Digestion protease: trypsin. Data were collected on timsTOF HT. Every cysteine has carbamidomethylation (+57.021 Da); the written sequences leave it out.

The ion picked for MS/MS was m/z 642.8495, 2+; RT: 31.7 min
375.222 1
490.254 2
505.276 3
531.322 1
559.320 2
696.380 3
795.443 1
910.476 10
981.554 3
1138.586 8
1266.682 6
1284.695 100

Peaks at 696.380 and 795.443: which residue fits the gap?
The interval measures 99.063 and matches valine (V), residue mass 99.068.

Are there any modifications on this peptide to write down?
Nope.

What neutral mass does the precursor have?
It is 1283.684 Da, since (m/z − 1.00728) × 2 gives that value.

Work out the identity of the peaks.
375.222 y3 +VEK, 490.254 y4 +D, 559.320 b5, 696.380 b6 +H, 795.443 b7 +V, 910.476 b8 +D, 505.276 b9++ +V, 1138.586 b10 +E, 531.322 a5, 1284.695 p

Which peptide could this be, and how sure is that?
RTSTIHVDVEK
Confidence: secure